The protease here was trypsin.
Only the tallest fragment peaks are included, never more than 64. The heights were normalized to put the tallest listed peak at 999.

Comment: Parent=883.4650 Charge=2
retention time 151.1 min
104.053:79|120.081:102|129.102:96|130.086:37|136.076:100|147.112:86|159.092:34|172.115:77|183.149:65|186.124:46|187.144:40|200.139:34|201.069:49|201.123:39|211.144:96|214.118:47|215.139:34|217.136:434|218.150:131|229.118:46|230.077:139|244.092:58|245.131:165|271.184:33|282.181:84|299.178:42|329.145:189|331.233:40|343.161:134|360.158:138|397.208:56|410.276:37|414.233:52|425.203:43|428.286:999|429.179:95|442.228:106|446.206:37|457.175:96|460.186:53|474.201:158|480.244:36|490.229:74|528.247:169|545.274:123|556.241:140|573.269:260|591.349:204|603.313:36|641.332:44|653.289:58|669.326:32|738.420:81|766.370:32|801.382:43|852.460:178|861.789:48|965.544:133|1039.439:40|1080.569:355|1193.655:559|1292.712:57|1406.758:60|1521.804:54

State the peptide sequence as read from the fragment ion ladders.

The 2+ precursor ion, m/z 883.4650, has neutral mass 1764.915 Da.

Stepping through the y ions from the C-terminus, beginning from water plus a proton (19.018):
y1 147.112: +128.094 = K
y2 218.150: +71.038 = A
y3 331.233: +113.083 = L/I
y4 428.286: +97.053 = P
y5 591.349: +163.063 = Y
y6 738.420: +147.071 = F
y7 852.460: +114.040 = N
y8 965.544: +113.084 = L/I
y9 1080.569: +115.025 = D
y10 1193.655: +113.086 = L/I
y11 1292.712: +99.057 = V
y12 1406.758: +114.046 = N
y13 1521.804: +115.046 = D
What is left from the last y ion to MH+: 244.12 = perhaps F + P, or L/I + M (order unknown)

b series | from N-terminus | start H+ (1.007):
b2 245.131: +244.124 = perhaps F + P, or L/I + M (order unknown)
b3 360.158: +115.027 = D
b4 474.201: +114.043 = N
b5 573.269: +99.068 = V
b7 801.382: +228.113 = perhaps D + L/I, or E + V, or M + P (order unknown)

What the steps support is [244.124 Da]DNVLDLNFYPLAK; they leave the rest open. Leu and Ile weigh the same, so both are written L.

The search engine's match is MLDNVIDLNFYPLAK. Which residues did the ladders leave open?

244.124 Da is ML, whose residues add up to 244.125.
Total: 1764.912 Da calculated, 1764.915 Da from the precursor.

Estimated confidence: very high
Fragment annotation:
  104.053 immonium M
  120.081 immonium F
  129.102 y1-H2O
  130.086 y1-NH3
  136.076 immonium Y
  147.112 y1
  183.149 PL-CO internal
  186.124 NV-CO internal
  200.139 y2-H2O
  201.123 y2-NH3
  211.144 PL internal
  214.118 NV internal
  217.136 a2
  218.150 y2
  229.118 LD internal
  230.077 DN internal
  245.131 b2
  282.181 PLA internal
  329.145 DNV internal
  331.233 y3
  343.161 LDN internal
  360.158 b3
  410.276 y4-H2O
  428.286 y4
  442.228 LDNV internal
  446.206 a4
  457.175 b4-NH3
  474.201 b4
  490.229 DLNF internal
  545.274 a5
  556.241 b5-NH3
  573.269 b5
  591.349 y5
  669.326 b6-NH3
  738.420 y6
  801.382 b7
  852.460 y7
  965.544 y8
  1080.569 y9
  1193.655 y10
  1292.712 y11
  1406.758 y12
  1521.804 y13